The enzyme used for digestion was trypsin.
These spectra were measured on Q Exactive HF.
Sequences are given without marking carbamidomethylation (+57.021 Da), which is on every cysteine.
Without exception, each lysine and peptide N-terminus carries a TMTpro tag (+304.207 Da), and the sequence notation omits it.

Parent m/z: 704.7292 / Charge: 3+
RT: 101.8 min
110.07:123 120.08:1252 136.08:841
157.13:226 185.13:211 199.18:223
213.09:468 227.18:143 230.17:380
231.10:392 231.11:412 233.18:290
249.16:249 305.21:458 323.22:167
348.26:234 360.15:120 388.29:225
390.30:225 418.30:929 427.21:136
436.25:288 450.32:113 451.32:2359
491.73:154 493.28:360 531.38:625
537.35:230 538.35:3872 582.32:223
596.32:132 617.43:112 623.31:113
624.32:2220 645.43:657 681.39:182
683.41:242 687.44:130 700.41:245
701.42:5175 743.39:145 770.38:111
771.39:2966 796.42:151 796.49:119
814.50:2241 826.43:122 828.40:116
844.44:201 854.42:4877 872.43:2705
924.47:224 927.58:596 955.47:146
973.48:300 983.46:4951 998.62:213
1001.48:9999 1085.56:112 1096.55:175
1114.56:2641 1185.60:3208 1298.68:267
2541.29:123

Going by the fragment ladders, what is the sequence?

The 3+ precursor ion, m/z 704.7292, has neutral mass 2111.166 Da.

y series, reading in from the C-terminus, initial value water plus a proton (19.018):
y1 451.32: +432.30 = K(+304.21)
y2 538.35: +87.03 = S
y3 701.42: +163.07 = Y
y4 814.50: +113.08 = L/I
y5 927.58: +113.08 = L/I
y6 998.62: +71.04 = A
The whole peptide (MH+) lies 1113.55 above the last y ion, matching a gap, not read here

Starting from a proton (1.007), the b series reads from the N-terminus:
b1 436.25: +435.24 = M with the terminal +304.21
b2 493.28: +57.03 = G
b3 624.32: +131.04 = M
b4 771.39: +147.07 = F
b5 872.43: +101.04 = T
b6 1001.48: +129.05 = E
b7 1114.56: +113.08 = L/I
b8 1185.60: +71.04 = A
b9 1298.68: +113.08 = L/I

The peptide assignment is MGMFTELAILYSK, for which the calculated mass is 2111.166 Da. Telling L from I takes more than these masses.

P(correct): 99%
Peak assignments:
* 451.32 = y1
* 538.35 = y2
* 701.42 = y3
* 814.50 = y4
* 927.58 = y5
* 998.62 = y6
* 436.25 = b1
* 493.28 = b2
* 624.32 = b3
* 771.39 = b4
* 872.43 = b5
* 1001.48 = b6
* 1114.56 = b7
* 1185.60 = b8
* 1298.68 = b9
* 683.41 = y3-H2O
* 796.49 = y4-H2O
* 854.42 = b5-H2O
* 983.46 = b6-H2O
* 1096.55 = b7-H2O
* 596.32 = a3
* 743.39 = a4
* 844.44 = a5
* 973.48 = a6
* 157.13 = internal LA-CO
* 185.13 = internal LA
* 199.18 = internal IL-CO
* 213.09 = internal TE-H2O
* 227.18 = internal IL
* 231.10 = internal TE
* 120.08 = imm(F)
* 136.08 = imm(Y)
* 305.21 = whole tag